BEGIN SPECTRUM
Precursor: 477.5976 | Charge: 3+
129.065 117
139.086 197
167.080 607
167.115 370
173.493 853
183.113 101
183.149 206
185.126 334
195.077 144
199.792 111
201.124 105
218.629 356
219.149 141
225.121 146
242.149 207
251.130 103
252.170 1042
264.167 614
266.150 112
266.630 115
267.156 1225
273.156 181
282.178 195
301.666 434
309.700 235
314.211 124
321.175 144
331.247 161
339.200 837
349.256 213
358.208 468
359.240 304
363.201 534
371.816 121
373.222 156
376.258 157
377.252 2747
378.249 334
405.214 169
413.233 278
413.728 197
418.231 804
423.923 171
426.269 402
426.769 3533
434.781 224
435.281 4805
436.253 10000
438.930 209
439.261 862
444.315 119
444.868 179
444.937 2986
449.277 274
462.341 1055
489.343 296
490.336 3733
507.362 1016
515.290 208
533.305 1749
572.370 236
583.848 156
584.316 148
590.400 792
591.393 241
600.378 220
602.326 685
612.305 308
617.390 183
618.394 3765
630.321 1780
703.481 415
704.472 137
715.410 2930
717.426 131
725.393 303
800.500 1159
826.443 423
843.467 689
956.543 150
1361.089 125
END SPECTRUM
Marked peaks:
y1 185.126
y2 282.178
y3 339.200
y4 436.253
y4^2 218.629
y5 533.305
y5^2 267.156
b2 264.167
b3 377.252
b4 490.336
b5 618.394
b5^2 309.700
y1-H2O 167.115
y6-H3PO4 602.326
y6-H3PO4^2 301.666
y7-H3PO4 715.410
y7-H3PO4^2 358.208
y8-H3PO4 843.467
y9-H3PO4 956.543
y11-H3PO4^2 583.848
b3-H2O 359.240
b5-H2O 600.378
b7-H3PO4 800.500
b8-H3PO4^2 449.277
a3 349.256
a4 462.341
a5 590.400
precursor-H3PO4^3 444.937
internal LQ 242.149
b3 M+1 378.249
a5 M+1 591.393
Interpretation: R[Label:13C(6)15N(4)]PILQLS[Phospho]PPGPR[Label:13C(6)15N(4)] 0.99
Error: -0.0 ppm; Bond coverage: 9 of 11; Protein match: Formin-binding protein 4 (FNBP4, Q8N3X1); Protein positions: 12-23; Organism: Homo sapiens; Order not fixed by the main ion series: R1-P2, L6-S7

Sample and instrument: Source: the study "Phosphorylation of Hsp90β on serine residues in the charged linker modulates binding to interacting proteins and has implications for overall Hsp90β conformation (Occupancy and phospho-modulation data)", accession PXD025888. Source species: Homo sapiens. Analysis was carried out on Orbitrap Fusion.